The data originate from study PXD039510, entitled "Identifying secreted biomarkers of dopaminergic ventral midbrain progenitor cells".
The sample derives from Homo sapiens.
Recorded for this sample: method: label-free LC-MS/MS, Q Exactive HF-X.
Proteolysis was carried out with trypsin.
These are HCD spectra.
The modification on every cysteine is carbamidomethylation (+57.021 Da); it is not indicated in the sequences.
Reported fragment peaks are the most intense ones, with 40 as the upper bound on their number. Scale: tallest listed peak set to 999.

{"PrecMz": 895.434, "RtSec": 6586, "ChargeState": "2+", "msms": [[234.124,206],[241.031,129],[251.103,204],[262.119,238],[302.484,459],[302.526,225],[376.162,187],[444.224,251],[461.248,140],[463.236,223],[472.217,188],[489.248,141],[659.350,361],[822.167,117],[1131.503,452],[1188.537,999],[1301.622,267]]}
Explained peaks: 234.124 (a2), 262.119 (b2), 376.162 (b4), 461.248 (a5), 463.236 (y4), 472.217 (b5-NH3), 489.248 (b5), 659.350 (b7), 1131.503 (b11), 1188.537 (y11), 1301.622 (y12)
Candidates, best first: {"NFGGLLGPMDEPVGMQK": 0.90}
Elemental formula: C78H124N20O24S2 | Calculated mass: 1788.8539 Da | Share of listed intensity explained: 71% | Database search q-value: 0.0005 | From protein: Xylosyltransferase 1 (XYLT1, Q86Y38) | Protein's organism: Homo sapiens